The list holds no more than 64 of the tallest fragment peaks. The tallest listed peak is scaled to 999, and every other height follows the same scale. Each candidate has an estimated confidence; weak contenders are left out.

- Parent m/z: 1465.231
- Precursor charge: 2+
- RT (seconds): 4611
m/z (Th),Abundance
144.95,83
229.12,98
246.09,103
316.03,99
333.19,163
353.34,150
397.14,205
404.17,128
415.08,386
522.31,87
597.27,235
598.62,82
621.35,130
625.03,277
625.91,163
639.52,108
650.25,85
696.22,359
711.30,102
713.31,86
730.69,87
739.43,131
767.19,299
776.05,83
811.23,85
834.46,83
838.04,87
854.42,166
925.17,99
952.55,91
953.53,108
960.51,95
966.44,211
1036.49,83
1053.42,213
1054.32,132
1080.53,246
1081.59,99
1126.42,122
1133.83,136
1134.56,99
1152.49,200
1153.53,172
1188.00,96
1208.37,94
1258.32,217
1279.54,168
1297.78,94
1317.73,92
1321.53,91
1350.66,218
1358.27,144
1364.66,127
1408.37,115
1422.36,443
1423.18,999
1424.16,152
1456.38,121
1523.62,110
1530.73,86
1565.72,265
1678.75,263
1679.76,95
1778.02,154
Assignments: 229.12 y2-NH3+; 246.09 y2+; 397.14 b4-H2O+; 415.08 b4+; 597.27 a6+; 696.22 b7+; 767.19 b8+; 854.42 b9+; 952.55 y8+; 1036.49 b11-NH3+; 1053.42 b11+; 1054.32 b11+ isotope; 1080.53 y9+; 1081.59 y9+ isotope; 1134.56 b12-H2O+ or y10-NH3+; 1152.49 b12+; 1153.53 b12+ isotope; 1258.32 y24++; 1279.54 y11+; 1350.66 y12+; 1364.66 b14+; 1456.38 parent-H2O++; 1565.72 y14+; 1678.75 y15+; 1679.76 y15+ isotope
Best match: PSDDPIAASQAVVLSQAQAQNSQYTLAR (confident, 99%)
Mods: none
Calculated mass: 2928.4577 Da
Backbone bonds with an ion: 13 of 27
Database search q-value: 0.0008

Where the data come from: enzyme=trypsin. The measurements used Orbitrap Fusion as the mass spectrometer and HCD for fragmentation. Expect fragment mass errors of up to 0.5 m/z.